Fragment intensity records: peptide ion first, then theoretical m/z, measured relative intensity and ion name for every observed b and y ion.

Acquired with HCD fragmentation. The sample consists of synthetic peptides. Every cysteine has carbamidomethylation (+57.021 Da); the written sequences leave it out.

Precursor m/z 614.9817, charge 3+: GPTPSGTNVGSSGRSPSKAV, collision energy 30
118.086 8 <y1>
155.081 58 <b2>
189.123 42 <y2>
256.129 17 <b3>
317.218 17 <y3>
353.182 25 <b4>
516.775 25 <y11^2>
566.309 8 <y12^2>
623.331 8 <y13^2>
673.855 17 <y14^2>
702.365 58 <y15^2>
712.326 50 <b8>
745.882 100 <y16^2>
763.863 42 <b17^2>
794.408 42 <y17^2>
801.458 8 <y8>
811.394 17 <b9>
827.911 92 <b18^2>
844.932 75 <y18^2>
888.490 17 <y9>
975.522 8 <y10>
1032.543 50 <y11>

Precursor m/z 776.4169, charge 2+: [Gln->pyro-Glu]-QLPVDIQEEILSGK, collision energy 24
204.134 6 <y2>
291.166 16 <y3>
322.176 9 <b3>
404.250 9 <y4>
421.245 7 <b4>
517.334 4 <y5>
536.271 28 <b5>
646.377 4 <y6>
649.356 13 <b6>
664.359 100 <y12^2>
775.420 11 <y7>
777.414 1 <b7>
903.478 37 <y8>
906.457 2 <b8>
1016.562 12 <y9>
1035.499 4 <b9>
1131.589 24 <y10>
1148.583 3 <b10>
1230.658 2 <y11>

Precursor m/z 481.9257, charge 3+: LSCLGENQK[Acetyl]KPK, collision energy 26
147.113 1 <y1>
201.123 13 <b2>
244.166 15 <y2>
361.154 4 <b3>
372.261 4 <y3>
392.737 3 <y6^2>
485.769 27 <y8^2>
542.311 25 <y9^2>
622.327 67 <y10^2>
665.843 100 <y11^2>
670.425 2 <y5>
784.468 4 <y6>
913.510 1 <y7>
970.532 11 <y8>
1083.616 3 <y9>

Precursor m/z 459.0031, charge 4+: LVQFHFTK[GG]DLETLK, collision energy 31
147.113 100 <y1>
213.160 44 <b2>
260.197 46 <y2>
341.218 20 <b3>
361.245 66 <y3>
490.287 69 <y4>
531.295 23 <y8^2>
603.371 45 <y5>
673.359 30 <y10^2>
718.398 89 <y6>
746.893 58 <y11^2>
810.923 22 <y12^2>
1208.652 15 <y9>

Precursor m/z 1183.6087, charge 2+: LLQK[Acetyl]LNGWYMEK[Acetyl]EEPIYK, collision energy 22
147.113 7 <y1>
310.176 27 <y2>
520.313 100 <y4>
525.340 38 <b4>
638.424 48 <b5>
649.356 34 <y5>
752.466 46 <b6>
778.398 13 <y6>
809.488 11 <b7>
948.504 27 <y7>
995.567 38 <b8>
1006.495 30 <y15^2>
1070.525 82 <y16^2>
1077.546 15 <y8>
1158.631 13 <b9>
1208.587 45 <y9>
1371.650 70 <y10>
1557.729 11 <y11>
1614.751 49 <y12>
1728.794 54 <y13>
1841.878 9 <y14>
1846.904 11 <b14>

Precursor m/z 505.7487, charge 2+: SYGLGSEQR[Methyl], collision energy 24
189.135 2 <y1>
251.103 28 <b2>
308.124 39 <b3>
317.193 5 <y2>
352.190 2 <y6^2>
380.701 8 <y7^2>
421.208 7 <b4>
446.236 4 <y3>
462.233 7 <y8^2>
478.230 2 <b5>
533.268 11 <y4>
590.289 80 <y5>
703.373 13 <y6>
760.395 100 <y7>

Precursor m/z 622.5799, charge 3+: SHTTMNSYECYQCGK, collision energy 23
147.113 5 <y1>
204.134 18 <y2>
225.098 7 <b2>
328.147 5 <y5^2>
336.642 1 <b6^2>
364.165 32 <y3>
380.158 18 <b7^2>
408.162 32 <y6^2>
427.194 3 <b4>
461.690 7 <b8^2>
472.684 13 <y7^2>
492.223 24 <y4>
526.211 11 <b9^2>
554.215 17 <y8^2>
558.234 9 <b5>
597.731 9 <y9^2>
606.226 5 <b10^2>
655.287 51 <y5>
672.277 24 <b6>
687.758 2 <b11^2>
751.787 2 <b12^2>
759.309 61 <b7>
815.317 100 <y6>
831.803 2 <b13^2>
922.372 22 <b8>
944.360 91 <y7>
1051.415 18 <b9>
1107.423 10 <y8>
1211.446 6 <b10>

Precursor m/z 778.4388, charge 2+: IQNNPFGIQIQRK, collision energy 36
147.113 11 <y1>
242.150 48 <b2>
356.193 13 <b3>
431.272 12 <y3>
543.825 24 <y9^2>
672.415 28 <y5>
785.499 14 <y6>
842.521 38 <y7>
989.589 27 <y8>
1086.642 100 <y9>
1200.685 23 <y10>
1314.728 37 <y11>